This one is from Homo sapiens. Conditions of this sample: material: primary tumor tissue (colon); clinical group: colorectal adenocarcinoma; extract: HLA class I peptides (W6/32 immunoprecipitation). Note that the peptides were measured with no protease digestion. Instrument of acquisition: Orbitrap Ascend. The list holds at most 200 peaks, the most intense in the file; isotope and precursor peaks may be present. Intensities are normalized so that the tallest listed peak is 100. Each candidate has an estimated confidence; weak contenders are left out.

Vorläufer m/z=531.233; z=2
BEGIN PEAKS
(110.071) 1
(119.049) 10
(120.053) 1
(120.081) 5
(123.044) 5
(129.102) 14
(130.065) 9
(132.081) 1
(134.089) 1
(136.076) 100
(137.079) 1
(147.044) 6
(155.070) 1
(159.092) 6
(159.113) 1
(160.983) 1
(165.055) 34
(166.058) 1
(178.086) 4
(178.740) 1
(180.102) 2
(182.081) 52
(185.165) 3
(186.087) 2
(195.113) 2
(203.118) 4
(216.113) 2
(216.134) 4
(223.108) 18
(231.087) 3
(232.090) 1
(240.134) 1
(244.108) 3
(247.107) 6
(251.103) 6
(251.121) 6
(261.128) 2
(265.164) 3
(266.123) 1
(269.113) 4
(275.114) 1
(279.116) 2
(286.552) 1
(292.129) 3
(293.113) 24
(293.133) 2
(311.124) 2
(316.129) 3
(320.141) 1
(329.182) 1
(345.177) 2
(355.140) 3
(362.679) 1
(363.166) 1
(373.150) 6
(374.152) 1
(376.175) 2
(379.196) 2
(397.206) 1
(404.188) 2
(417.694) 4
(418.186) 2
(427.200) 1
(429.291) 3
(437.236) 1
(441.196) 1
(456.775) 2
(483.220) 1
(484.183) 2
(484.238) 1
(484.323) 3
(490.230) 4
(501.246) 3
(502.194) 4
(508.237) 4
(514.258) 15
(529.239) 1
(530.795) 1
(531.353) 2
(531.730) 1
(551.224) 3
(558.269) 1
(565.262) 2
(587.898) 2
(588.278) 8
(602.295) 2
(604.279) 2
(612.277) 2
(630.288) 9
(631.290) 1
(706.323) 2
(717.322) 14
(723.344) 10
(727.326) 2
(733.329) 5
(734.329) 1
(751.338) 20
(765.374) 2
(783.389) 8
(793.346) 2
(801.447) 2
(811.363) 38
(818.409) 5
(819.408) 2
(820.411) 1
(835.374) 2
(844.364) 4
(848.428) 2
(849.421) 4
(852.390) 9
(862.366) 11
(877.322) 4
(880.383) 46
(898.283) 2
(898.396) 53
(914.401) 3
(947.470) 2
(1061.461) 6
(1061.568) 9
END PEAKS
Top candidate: YSKEGWEY
Certainty: secure, 99%
Lower-ranked matches: none close
Calculated monoisotopic mass: 1060.4502 Da; Intensity explained: 61%; Backbone bonds with an ion: 7 of 7; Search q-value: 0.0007; Protein: MICOS complex subunit MIC13 (MICOS13, Q5XKP0); Protein positions: 105-112; Protein's organism: Homo sapiens
Ions assigned: 136.076 is imm. Y; 137.079 is imm. Y+i; 159.092 is imm. W; 182.081 is y1; 216.113 is internal-GW-28; 216.134 is internal-SK; 223.108 is a2; 244.108 is internal-GW; 251.103 is b2; 293.113 is y2-18; 311.124 is y2; 316.129 is internal-WE; 345.177 is internal-SKE; 355.140 is internal-EGW-18; 373.150 is internal-EGW; 374.152 is internal-EGW+i; 376.175 is b6^2; 379.196 is b3; 490.230 is b4-18; 501.246 is internal-KEGW; 502.194 is internal-EGWE; 508.237 is b4; 565.262 is b5; 723.344 is a6; 733.329 is b6-18; 734.329 is b6-18+i; 751.338 is b6; 793.346 is y6-18; 811.363 is y6; 852.390 is a7; 862.366 is b7-18; 880.383 is b7; 898.396 is y7; 1061.461 is p